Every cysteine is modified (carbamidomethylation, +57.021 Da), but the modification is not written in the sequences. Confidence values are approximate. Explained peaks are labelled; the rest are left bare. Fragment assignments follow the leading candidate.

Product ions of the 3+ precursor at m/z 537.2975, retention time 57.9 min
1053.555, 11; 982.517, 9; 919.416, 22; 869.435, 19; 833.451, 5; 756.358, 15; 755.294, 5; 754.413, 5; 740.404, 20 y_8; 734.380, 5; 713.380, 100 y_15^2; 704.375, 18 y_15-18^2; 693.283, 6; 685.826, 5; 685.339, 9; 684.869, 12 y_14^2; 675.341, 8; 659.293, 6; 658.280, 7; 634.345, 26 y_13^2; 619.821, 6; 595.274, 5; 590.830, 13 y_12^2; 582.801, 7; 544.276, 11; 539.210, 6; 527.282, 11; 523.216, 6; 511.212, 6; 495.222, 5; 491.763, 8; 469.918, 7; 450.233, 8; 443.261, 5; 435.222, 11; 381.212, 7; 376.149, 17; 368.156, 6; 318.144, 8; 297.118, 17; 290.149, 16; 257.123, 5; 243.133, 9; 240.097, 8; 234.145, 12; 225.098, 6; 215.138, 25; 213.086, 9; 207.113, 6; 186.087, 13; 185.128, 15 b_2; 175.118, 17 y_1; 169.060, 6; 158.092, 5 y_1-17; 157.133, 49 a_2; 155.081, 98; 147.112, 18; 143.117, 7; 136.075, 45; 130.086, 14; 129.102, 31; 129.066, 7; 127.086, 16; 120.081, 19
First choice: ALGTSGNLRPGPSGGLR
Chance of being right: 90%
Other contenders: none close
PTMs: none
Molecular formula: C67H116N24O22
Explained intensity: 29%
Backbone bonds with an ion: 6 of 16
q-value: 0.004
Taxon: Mus musculus
Precursor neutral mass: 1608.871 Da

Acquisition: Sample: Mus musculus. Conditions of this sample: genotype: wild type. The protein sample was treated with trypsin for digestion. Data were collected with HCD fragmentation on Q Exactive Plus.